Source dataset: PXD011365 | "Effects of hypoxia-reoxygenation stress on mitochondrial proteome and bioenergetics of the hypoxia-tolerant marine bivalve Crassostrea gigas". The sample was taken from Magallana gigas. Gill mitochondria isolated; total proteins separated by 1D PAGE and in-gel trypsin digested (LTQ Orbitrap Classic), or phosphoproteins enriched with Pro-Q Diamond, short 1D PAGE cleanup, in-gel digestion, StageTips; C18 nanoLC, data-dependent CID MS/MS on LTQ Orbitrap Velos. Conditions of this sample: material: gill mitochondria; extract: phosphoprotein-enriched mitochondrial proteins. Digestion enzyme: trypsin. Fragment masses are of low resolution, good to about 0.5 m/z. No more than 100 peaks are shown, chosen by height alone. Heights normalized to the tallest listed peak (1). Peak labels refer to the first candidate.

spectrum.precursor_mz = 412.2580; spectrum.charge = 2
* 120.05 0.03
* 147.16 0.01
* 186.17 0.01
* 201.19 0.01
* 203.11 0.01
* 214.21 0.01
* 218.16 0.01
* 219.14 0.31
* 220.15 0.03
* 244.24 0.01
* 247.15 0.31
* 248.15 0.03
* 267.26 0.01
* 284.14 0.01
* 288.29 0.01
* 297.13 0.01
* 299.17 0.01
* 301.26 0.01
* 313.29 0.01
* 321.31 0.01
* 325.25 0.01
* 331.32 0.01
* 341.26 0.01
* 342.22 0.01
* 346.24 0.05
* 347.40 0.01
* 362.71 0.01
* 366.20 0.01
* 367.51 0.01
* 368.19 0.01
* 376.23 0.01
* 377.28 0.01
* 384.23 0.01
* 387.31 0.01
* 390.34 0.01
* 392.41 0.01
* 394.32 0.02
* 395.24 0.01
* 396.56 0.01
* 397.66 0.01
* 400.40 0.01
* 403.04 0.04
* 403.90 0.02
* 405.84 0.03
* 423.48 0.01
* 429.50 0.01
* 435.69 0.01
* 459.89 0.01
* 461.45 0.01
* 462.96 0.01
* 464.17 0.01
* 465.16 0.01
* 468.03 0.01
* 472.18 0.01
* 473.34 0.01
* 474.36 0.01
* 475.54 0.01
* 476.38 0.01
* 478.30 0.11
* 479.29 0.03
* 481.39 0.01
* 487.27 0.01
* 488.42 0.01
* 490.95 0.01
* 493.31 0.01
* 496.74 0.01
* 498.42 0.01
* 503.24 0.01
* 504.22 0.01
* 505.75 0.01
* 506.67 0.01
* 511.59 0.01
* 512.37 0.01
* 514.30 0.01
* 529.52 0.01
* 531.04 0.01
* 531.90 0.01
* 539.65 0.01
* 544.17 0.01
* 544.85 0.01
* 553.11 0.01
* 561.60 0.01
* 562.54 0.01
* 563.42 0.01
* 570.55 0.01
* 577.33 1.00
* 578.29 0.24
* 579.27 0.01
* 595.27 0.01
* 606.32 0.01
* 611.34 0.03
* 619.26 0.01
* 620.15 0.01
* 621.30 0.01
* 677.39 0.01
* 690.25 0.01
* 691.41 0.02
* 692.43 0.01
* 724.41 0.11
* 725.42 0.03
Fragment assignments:
478.30,y4
577.33,y5 +V
724.41,y6 +F
247.15,b2 +VF
346.24,b3 +V
219.14,a2
120.05,imm F
479.29,y4 isotope
578.29,y5 isotope
725.42,y6 isotope
Possible identities:
#1 VFVFLAK (confidence 0.99)
Mods: none
Order not fixed by the main ion series: F4-K7